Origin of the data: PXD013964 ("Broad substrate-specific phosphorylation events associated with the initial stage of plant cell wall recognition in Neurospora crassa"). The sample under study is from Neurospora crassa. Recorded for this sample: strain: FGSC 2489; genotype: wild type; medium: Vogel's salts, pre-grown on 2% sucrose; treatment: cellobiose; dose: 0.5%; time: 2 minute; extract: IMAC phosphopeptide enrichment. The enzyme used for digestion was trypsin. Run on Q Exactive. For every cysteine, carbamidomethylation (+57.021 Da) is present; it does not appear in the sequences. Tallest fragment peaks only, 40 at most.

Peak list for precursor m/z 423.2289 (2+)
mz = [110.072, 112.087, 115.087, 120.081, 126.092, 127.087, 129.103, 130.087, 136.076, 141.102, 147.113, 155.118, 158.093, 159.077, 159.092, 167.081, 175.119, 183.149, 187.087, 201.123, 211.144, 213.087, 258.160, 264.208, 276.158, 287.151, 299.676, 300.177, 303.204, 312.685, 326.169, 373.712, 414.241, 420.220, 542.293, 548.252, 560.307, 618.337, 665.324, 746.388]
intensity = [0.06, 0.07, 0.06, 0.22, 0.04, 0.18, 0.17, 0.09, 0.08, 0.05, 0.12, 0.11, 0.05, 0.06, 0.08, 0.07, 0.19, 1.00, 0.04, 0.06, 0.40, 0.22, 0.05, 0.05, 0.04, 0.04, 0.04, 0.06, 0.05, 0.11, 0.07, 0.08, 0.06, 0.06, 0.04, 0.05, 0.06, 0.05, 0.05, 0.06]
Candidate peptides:
- VWEQGVK [90%]
PTMs: none
Formula: C39H60N10O11
Share of listed intensity explained: 17%
Bonds covered: 4 of 6
Taxon: Neurospora crassa
Order not fixed by the main ion series: E3-Q4, G5-V6
Annotated peaks: y1-18 at 129.103, y1 at 147.113, y1-17 at 130.087, imm(W) at 159.092, y5 at 560.307, y6 at 746.388, y4-17 at 414.241, a2 at 258.160, y3 at 303.204, y5-18 at 542.293